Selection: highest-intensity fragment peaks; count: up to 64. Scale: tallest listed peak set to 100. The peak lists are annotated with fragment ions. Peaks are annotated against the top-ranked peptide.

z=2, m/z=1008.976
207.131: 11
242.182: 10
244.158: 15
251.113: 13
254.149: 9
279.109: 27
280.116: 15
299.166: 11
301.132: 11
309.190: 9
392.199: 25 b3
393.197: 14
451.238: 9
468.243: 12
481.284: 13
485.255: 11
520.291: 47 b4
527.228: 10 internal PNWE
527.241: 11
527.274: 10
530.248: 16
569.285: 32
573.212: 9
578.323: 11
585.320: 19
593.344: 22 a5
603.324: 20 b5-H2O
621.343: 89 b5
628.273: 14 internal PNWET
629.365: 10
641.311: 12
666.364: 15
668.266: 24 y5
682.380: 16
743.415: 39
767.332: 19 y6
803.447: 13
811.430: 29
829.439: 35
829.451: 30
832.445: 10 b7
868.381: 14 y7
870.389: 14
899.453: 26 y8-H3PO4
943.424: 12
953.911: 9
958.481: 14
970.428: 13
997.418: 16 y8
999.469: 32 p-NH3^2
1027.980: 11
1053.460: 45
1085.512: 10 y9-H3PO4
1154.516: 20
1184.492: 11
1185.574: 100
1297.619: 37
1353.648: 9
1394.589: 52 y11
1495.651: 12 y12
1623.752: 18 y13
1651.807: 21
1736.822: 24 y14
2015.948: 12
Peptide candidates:
  MFLKTPNWETVNET(ph)PK isolated at M+2	confident, 99%
Mods: phosphorylation on T14
Molecular formula: C88H136N21O29PS
Explained intensity: 37%
Bonds covered: 9 of 15
Protein: Protein SRL3 (SRL3, P36167)
Location: 1-16
Protein's organism: Saccharomyces cerevisiae
Observed mass: 2015.937 Da (M+2 peak)

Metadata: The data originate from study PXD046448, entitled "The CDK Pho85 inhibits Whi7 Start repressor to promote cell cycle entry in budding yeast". organism=Saccharomyces cerevisiae. Conditions of this sample: genotype: wild type; method: TiO2 phospho enrichment, timsTOF Flex ddaPASEF. The proteins had been digested by trypsin.